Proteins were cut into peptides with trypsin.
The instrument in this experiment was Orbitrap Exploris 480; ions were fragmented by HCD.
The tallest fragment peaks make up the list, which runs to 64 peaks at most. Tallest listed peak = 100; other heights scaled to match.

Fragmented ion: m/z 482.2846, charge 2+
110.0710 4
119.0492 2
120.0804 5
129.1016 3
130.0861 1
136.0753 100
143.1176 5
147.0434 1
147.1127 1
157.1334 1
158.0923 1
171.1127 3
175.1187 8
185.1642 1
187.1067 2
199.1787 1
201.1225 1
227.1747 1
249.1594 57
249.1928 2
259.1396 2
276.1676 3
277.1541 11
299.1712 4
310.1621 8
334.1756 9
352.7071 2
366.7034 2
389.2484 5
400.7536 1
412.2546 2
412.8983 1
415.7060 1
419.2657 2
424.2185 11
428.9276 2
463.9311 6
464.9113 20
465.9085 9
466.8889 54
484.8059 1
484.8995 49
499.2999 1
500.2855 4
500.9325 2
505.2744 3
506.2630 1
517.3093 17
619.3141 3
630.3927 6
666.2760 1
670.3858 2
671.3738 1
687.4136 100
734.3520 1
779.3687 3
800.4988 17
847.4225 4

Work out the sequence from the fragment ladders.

Neutral mass 962.555 Da (precursor m/z 482.2846, 2+).

Here is the y series, read from the C-terminus and starting from water plus a proton (19.018):
y1 175.1187: +156.1009 = R
y2 276.1676: +101.0489 = T
y3 389.2484: +113.0808 = L/I
y4 517.3093: +128.0609 = Q
y5 630.3927: +113.0834 = L/I
y6 687.4136: +57.0209 = G
y7 800.4988: +113.0852 = L/I
Step from the final y ion to the whole peptide (MH+): 163.06 = Y

The b series goes from the N-terminus, and its starting value is a proton (1.007):
b2 277.1541: +276.1468 = tentatively L/I + Y, order unknown
b3 334.1756: +57.0215 = G

The matching peptide is YLGIQLTR; 962.555 Da is its calculated mass. The ladders do not distinguish L from I.

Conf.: 99%
Identified fragments: imm Y = 136.0753, int. LG-CO = 143.1176, y1-NH3 = 158.0923, int. LG = 171.1127, y1 = 175.1187, a2 = 249.1594, y2 = 276.1676, b2 = 277.1541, int. GIQ = 299.1712, b3 = 334.1756, y3 = 389.2484, y7^2+ = 400.7536, int. LGIQ = 412.2546, y4-H2O = 499.2999, y4-NH3 = 500.2855, y4 = 517.3093, y5 = 630.3927, b6-H2O = 670.3858, b6-NH3 = 671.3738, y6 = 687.4136, y7 = 800.4988